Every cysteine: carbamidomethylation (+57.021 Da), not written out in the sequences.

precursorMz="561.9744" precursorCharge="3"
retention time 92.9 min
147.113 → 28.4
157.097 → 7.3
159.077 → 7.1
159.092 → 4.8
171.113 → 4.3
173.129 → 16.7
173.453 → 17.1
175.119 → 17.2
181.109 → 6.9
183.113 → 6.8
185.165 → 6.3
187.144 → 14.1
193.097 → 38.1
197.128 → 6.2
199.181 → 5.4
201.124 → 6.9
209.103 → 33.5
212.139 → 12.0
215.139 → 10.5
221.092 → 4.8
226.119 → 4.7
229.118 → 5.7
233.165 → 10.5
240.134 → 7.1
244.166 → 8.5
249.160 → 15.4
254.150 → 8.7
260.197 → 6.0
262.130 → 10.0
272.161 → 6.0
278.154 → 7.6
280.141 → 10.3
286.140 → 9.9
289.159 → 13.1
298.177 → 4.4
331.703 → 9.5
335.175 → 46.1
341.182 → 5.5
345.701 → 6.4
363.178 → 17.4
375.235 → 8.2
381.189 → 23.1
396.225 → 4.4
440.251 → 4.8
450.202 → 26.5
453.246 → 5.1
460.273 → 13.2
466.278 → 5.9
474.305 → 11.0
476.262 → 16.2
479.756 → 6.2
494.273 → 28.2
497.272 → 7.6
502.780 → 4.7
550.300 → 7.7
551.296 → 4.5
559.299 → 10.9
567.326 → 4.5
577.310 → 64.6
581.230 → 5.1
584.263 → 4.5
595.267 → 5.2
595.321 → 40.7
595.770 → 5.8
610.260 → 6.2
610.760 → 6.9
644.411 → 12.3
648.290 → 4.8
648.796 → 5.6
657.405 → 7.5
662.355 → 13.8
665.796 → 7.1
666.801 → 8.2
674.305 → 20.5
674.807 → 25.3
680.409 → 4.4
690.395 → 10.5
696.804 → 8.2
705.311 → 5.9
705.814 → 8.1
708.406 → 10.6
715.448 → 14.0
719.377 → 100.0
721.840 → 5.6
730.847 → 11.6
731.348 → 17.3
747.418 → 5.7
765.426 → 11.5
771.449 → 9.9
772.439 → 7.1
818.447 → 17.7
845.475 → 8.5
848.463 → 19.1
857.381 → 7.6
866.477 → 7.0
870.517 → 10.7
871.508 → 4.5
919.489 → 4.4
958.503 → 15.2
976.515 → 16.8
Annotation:
147.11: y1
278.15: y2
335.18: y3
450.20: y4
662.36: y6
719.38: y7
818.45: y8
919.49: y9
976.52: y10
209.10: b2
280.14: b3
381.19: b4
494.27: b5
595.32: b6
708.41: b7
765.43: b8
866.48: b9
958.50: y10-H2O
479.76: y10-H2O^2+
262.13: b3-H2O
363.18: b4-H2O
476.26: b5-H2O
577.31: b6-H2O
289.16: b6-H2O^2+
690.40: b7-H2O
345.70: b7-H2O^2+
747.42: b8-H2O
848.46: b9-H2O
502.78: b11-H2O^2+
181.11: a2
466.28: a5
567.33: a6
680.41: a7
157.10: int VG
159.08: int GT
171.11: int LG
173.13: int TV-CO
183.11: int TV-H2O
187.14: int TL-CO
197.13: int TL-H2O
201.12: int TV
215.14: int TL
229.12: int LD
254.15: int TLG-H2O
272.16: int TLG
286.14: int LDG
What it could be:
1. HAATLTLGTVGVLDGMK (toss-up, 50%)
2. HAATLTLGTVGVIDGMK (toss-up, 50%)
The I/L forms fit the peaks equally well.
Measured neutral mass: 1682.901 Da

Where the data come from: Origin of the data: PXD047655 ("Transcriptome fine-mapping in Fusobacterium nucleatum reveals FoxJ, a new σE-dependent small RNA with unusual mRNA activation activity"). The sample was sourced from Fusobacterium nucleatum subsp. nucleatum ATCC 23726. Sample conditions: strain: ATCC 23726; material: cells; genome: NZ_CP028109.1. The digestion used trypsin. Measured on Orbitrap Fusion (HCD).